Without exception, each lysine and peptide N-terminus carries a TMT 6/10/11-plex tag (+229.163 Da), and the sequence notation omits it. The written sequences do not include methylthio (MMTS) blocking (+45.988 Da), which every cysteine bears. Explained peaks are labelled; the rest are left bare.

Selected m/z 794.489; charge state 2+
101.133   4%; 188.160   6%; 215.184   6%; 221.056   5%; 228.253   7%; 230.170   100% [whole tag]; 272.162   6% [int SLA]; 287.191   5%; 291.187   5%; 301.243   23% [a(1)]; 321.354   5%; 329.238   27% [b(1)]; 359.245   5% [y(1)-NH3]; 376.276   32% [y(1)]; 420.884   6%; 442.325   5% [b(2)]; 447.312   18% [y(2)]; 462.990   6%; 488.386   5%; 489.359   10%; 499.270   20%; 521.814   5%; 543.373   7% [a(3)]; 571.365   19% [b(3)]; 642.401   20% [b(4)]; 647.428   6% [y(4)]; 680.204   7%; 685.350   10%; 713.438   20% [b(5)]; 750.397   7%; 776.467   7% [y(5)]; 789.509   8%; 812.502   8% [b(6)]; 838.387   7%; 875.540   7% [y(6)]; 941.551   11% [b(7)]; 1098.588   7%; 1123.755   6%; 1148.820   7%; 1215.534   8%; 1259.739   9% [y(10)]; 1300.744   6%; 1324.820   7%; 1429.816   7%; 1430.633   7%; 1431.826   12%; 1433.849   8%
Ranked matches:
1. VLEAAVESLAK | near certain, 99%
Modified residues: only the fixed ones; Formula: C66[13C]8H128N14[15N]2O21; Share of listed intensity explained: 61%; Source protein: Fetuin B (FETUB, G1SEK8); Position in protein: 200-210; Species: Oryctolagus cuniculus; Residues whose order the peaks leave open: S8-L9

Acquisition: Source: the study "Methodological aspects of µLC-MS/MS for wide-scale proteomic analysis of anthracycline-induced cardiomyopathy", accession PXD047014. The sample derives from Oryctolagus cuniculus. The sample: strain: New Zealand White; material: left ventricular myocardium; tmt channels: daunorubicin-treated and saline control, 3 animals each. The proteins were cleaved with trypsin. Spectra from Q Exactive, fragmentation method HCD.